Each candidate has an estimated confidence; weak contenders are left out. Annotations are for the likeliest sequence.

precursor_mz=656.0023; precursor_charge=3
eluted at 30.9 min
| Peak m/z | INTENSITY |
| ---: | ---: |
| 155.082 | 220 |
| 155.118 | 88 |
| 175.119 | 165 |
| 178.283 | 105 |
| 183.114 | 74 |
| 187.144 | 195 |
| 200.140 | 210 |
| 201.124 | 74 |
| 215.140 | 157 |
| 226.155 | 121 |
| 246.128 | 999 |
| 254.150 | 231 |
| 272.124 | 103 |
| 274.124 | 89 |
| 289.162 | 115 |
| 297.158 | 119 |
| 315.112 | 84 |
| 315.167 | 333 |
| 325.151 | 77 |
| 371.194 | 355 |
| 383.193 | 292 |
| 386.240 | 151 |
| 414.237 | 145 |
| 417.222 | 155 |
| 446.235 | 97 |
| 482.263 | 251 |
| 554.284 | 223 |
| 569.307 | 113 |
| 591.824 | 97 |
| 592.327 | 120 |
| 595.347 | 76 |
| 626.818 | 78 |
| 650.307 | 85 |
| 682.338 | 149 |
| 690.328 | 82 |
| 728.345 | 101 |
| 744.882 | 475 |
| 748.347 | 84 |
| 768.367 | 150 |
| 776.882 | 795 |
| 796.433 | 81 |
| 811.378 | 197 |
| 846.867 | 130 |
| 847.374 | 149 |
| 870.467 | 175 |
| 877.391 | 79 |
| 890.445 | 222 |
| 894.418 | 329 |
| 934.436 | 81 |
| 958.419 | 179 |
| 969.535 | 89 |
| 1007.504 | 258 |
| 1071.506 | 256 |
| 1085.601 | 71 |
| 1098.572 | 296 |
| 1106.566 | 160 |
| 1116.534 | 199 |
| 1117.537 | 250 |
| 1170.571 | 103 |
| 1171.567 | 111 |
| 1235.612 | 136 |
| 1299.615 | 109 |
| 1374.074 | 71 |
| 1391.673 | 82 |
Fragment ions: 175.12 is y1; 183.11 is b2-NH3; 200.14 is b2; 254.15 is internal VPG; 289.16 is y2; 297.16 is b3-H2O; 315.17 is b3; 383.19 is internal PGVE; 386.24 is a4; 414.24 is b4; 417.22 is y3; 482.26 is internal PGVEV; 554.28 is y4; 569.31 is b11-H2O(2+); 595.35 is internal PGVEVL; 650.31 is y10(2+); 682.34 is y5; 728.35 is y12(2+); 744.88 is y13-CH4SO(2+); 768.37 is y13-NH3(2+); 776.88 is y13(2+); 796.43 is b8; 811.38 is y6; 894.42 is y7-CH4SO; 958.42 is y7; 1007.50 is y8-CH4SO; 1071.51 is y8; 1106.57 is y9-CH4SO; 1170.57 is y9; 1171.57 is y9+i; 1235.61 is y10-CH4SO; 1299.62 is y10
Proposed peptide: AKDVPGVEVLM[Oxidation]EQHQNR 0.99
Mods: oxidation on M11
Chemical formula: C82H136N26O28S
Calculated monoisotopic mass: 1964.9738 Da
Share of listed intensity explained: 55%
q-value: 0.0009
Order not fixed by the main ion series: A1-K2, G6-V7

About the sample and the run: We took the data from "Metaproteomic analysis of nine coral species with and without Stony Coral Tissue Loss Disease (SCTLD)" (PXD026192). Metaproteomic survey of the coral holobiont in nine reef-building coral species sampled as apparently healthy colonies or colonies with Stony Coral Tissue Loss Disease (SCTLD), to find molecular traits of disease progression shared across species. The runs here cover six species. Proteins were digested with trypsin. Instrument used: Orbitrap Fusion Lumos.